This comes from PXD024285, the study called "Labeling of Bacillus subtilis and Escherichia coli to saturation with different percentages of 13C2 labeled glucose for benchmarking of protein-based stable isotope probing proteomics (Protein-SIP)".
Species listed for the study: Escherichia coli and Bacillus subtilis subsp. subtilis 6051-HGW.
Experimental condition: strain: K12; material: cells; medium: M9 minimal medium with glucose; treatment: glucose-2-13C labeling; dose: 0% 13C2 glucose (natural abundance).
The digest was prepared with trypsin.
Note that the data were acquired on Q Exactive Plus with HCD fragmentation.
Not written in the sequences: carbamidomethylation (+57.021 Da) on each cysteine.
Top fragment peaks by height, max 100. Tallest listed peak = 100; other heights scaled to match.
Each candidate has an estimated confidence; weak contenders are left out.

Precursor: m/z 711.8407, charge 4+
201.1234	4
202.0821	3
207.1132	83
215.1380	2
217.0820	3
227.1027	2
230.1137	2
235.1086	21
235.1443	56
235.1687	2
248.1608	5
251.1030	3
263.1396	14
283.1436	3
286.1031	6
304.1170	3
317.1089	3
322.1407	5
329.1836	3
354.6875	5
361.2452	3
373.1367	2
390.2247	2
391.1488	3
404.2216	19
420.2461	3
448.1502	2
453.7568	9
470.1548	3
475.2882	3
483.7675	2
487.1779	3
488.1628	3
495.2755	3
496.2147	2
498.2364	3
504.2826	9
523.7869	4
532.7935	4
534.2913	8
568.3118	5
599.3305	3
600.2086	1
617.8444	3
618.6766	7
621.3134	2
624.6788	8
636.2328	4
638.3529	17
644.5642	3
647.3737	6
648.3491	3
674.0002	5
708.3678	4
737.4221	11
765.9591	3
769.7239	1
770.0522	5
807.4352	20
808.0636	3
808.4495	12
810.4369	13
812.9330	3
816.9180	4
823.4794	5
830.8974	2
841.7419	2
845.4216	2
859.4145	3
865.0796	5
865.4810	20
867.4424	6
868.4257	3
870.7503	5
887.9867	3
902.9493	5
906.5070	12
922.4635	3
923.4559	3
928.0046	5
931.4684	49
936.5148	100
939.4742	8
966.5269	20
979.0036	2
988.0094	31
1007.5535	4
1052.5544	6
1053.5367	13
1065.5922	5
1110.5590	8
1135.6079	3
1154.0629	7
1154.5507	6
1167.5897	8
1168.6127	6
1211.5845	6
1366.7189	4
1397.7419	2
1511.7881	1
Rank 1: AYSTDSNMLGATHEAKDLEYLNSSVK
Conf.: 0.99
Modified residues: none
Chemical formula: C121H190N32O45S
Error: +1.9 ppm
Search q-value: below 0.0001
Observed mass: 2843.334 Da
Assigned peaks:
420.2461	y4
534.2913	y5
647.3737	y6
810.4369	y7
939.4742	y8
1052.5544	y9
1167.5897	y10
648.3491	y11^2+
1366.7189	y12
816.9180	y14^2+
867.4424	y15^2+
902.9493	y16^2+
931.4684	y17^2+
621.3134	y17^3+
988.0094	y18^2+
1053.5367	y19^2+
1110.5590	y20^2+
1154.0629	y21^2+
769.7239	y21^3+
1211.5845	y22^2+
808.0636	y22^3+
841.7419	y23^3+
870.7503	y24^3+
235.1086	b2
322.1407	b3
922.4635	y8-NH3
979.0036	y18-H2O^2+
207.1132	a2
230.1137	internal-GAT
286.1031	internal-STD-H2O
304.1170	internal-STD
317.1089	internal-DSN
329.1836	internal-EAK
391.1488	internal-STDS
448.1502	internal-DSNM
Apparently also in the isolation window: YVPEDRPIVVTGAVYNLTK, 3+, precursor 712.06. Ions: y2 248.1608, b2 263.1396, y3 361.2452, y4 475.2882, y5 638.3529, y6 737.4221, y8 865.4810, y9 966.5269, y10 1065.5922, b13 1397.7419